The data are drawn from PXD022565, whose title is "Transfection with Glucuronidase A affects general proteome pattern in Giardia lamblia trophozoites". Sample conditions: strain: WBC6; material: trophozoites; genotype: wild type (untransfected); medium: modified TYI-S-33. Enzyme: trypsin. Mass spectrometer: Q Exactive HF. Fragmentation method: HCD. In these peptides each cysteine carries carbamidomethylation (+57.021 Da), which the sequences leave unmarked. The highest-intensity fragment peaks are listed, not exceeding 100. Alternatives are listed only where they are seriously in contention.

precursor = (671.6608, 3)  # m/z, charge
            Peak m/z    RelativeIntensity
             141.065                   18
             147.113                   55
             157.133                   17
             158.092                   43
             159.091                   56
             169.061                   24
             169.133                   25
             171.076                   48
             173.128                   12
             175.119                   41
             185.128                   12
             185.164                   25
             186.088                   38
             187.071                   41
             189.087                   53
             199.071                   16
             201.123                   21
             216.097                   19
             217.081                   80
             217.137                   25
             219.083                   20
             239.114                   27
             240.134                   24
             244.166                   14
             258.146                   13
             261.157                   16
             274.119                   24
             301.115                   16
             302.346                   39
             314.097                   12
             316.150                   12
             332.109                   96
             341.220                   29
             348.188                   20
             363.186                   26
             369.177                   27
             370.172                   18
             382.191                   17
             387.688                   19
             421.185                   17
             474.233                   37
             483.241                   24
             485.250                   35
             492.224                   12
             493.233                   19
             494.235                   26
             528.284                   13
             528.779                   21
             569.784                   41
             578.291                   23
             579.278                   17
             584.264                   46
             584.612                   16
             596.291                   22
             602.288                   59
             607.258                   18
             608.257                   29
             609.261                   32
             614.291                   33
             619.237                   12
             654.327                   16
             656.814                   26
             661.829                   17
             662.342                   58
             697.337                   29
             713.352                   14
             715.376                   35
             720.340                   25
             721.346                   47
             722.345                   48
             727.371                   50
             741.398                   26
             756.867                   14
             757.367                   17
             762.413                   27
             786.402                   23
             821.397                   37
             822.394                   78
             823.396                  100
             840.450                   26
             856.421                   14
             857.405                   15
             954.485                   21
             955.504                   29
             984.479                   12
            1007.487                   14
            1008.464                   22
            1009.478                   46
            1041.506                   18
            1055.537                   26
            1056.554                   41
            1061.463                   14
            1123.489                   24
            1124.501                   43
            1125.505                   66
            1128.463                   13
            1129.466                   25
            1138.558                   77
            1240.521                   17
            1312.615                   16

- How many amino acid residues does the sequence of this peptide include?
  A total of 18 residues.

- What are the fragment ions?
  y1 147.113
y2 261.157
y3 421.185
y5 697.337
y8 984.479
y9 1041.506
y10 1138.558
y10(2+) 569.784
b3 382.191
b4 483.241
b7(2+) 387.688
b12(2+) 602.288
b14(2+) 715.376
y14-H2O(2+) 756.867
y14-NH3(2+) 757.367
b8-H2O 857.405
a2 217.137

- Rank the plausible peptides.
  IMHTPGHTPGSSLLYCNK, confident

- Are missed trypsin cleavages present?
  It has none.

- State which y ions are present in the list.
  y1, y2, y3, y5, y8, y9 and y10.